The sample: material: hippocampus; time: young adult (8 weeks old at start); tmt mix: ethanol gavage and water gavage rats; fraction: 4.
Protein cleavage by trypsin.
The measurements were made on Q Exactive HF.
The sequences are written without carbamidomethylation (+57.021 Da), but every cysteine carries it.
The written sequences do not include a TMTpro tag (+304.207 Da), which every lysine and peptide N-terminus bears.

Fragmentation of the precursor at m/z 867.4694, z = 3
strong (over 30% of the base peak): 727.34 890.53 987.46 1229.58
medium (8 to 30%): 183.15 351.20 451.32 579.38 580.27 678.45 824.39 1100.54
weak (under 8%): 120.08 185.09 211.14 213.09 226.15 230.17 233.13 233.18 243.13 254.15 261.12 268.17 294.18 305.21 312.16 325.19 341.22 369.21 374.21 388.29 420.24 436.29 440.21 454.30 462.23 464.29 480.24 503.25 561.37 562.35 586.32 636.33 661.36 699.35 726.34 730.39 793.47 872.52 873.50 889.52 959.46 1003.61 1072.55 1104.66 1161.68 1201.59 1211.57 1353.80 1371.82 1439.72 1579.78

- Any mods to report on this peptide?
  None to report.

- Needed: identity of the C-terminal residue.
  Lysine, K.

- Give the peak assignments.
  {"y1 +K": 451.32, "y2 +Q": 579.38, "y3 +V": 678.45, "y4 +D": 793.47, "y5 +P": 890.53, "y6 +I": 1003.61, "y7 +T": 1104.66, "y8 +G": 1161.68, "y10 +PL": 1371.82, "b1 +D": 420.24, "b2 +C": 580.27, "b3 +F": 727.34, "b4 +P": 824.39, "b5 +Y": 987.46, "b6 +L": 1100.54, "b7 +E": 1229.58, "b9 +PL": 1439.72, "y2-H2O": 561.37, "y2-NH3": 562.35, "y5-H2O": 872.52, "y5-NH3": 873.50, "y10-H2O": 1353.80, "b7-H2O": 1211.57, "b11-H2O": 1579.78, "a3": 699.35, "a5": 959.46, "a6": 1072.55, "a7": 1201.59, "internal PL-CO": 183.15, "internal PD-CO": 185.09, "internal PL": 211.14, "internal PD": 213.09, "internal PY-CO": 233.13, "internal LE": 243.13, "internal PY": 261.12, "internal PLG": 268.17, "internal PDV": 312.16, "internal PLGT": 369.21, "internal PYL": 374.21, "internal PDVQ": 440.21, "internal PYLE": 503.25, "F immonium": 120.08, "whole tag": 305.21}

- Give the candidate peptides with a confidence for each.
  DCFPYLEPLGTIPDVQK (0.99)